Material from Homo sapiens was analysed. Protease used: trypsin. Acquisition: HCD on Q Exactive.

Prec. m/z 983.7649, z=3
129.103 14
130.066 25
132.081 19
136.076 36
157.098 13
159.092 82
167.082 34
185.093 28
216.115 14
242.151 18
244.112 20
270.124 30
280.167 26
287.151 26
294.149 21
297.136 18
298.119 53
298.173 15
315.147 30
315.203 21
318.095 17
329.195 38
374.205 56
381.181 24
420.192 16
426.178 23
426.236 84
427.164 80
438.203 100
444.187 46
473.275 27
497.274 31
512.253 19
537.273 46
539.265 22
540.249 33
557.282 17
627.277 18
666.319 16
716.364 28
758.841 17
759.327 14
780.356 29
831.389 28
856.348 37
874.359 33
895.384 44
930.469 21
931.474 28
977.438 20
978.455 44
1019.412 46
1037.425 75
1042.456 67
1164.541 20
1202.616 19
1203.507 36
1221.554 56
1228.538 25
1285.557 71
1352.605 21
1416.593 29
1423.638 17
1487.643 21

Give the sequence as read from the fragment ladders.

The neutral mass of the precursor (m/z 983.7649, 3+) is 2948.273 Da.

y ions read from the C-terminal end; the starting point is water plus a proton (19.018):
y2 294.149: +275.131 = tentatively F + Q, or K + M(+15.99), order unknown
y3 381.181: +87.032 = S
y4 438.203: +57.022 = G
y5 537.273: +99.070 = V
y6 666.319: +129.046 = E
y7 780.356: +114.037 = N
y8 895.384: +115.028 = perhaps D
y9 1042.456: +147.072 = F
y10 1228.538: +186.082 = W
y11 1285.557: +57.019 = G
y12 1416.593: +131.036 = M
y13 1487.643: +71.050 = A
Intact peptide (MH+) less the final y ion: 1461.64 = residues not identified by this step

b ions read from the N-terminal end; the starting point is a proton (1.007):
b2 315.147: +314.140 = tentatively Q + W, order unknown
b3 444.187: +129.040 = E
b4 557.282: +113.095 = L/I
b6 759.327: +202.045 = tentatively D + S, order unknown
b7 874.359: +115.032 = D
b8 1037.425: +163.066 = Y

Joining the ladders at b 1037.425 and y 1487.643: 425.22 = residues not identified by this step

That gives <314.140>EL<202.045>DY<425.22>AMGWF<115.028>NEVGS<275.131>; these steps do not settle the rest. Leu and Ile weigh the same, so both are written L.

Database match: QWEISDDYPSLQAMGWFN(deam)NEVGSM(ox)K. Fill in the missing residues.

The gap of 314.140 is QW, calculated 314.138.
The gap of 202.045 is SD, calculated 202.059.
The gap of 425.22 is PSLQ, calculated 425.227.
The gap of 115.028 is N(deam), calculated 115.027.
The gap of 275.131 is M(ox)K, calculated 275.130.
Calculated mass 2948.263 Da; observed 2948.273 Da.

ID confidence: 90%
Could also be: QWEISDDYPSLQAMGWFNN(deam)EVGSM(ox)K 5%
Explained peaks (first sequence): {"129.103": "y1-H2O", "136.076": "Imm-Y", "157.098": "int(VG)", "159.092": "Imm-W", "167.082": "int(PS-H2O)", "185.093": "int(PS)", "242.151": "int(LQ)", "287.151": "a2", "294.149": "y2", "297.136": "b2-H2O", "298.119": "b2-NH3", "315.147": "b2", "318.095": "int(SDD)", "374.205": "y4-CH4SO", "381.181": "y3", "420.192": "y4-H2O", "426.178": "b3-H2O", "426.236": "int(PSLQ)", "427.164": "b3-NH3", "438.203": "y4", "444.187": "b3", "473.275": "y5-CH4SO", "497.274": "int(PSLQA)", "537.273": "y5", "539.265": "b4-H2O", "540.249": "b4-NH3", "557.282": "b4", "627.277": "b5-NH3", "666.319": "y6", "716.364": "y7-CH4SO", "759.327": "b6", "780.356": "y7", "831.389": "y8-CH4SO", "856.348": "b7-H2O", "874.359": "b7", "895.384": "y8", "978.455": "y9-CH4SO", "1019.412": "b8-H2O", "1037.425": "b8", "1042.456": "y9", "1164.541": "y10-CH4SO", "1203.507": "b10-H2O", "1221.554": "y11-CH4SO", "1228.538": "y10", "1285.557": "y11", "1352.605": "y12-CH4SO", "1416.593": "y12", "1423.638": "y13-CH4SO", "1487.643": "y13"}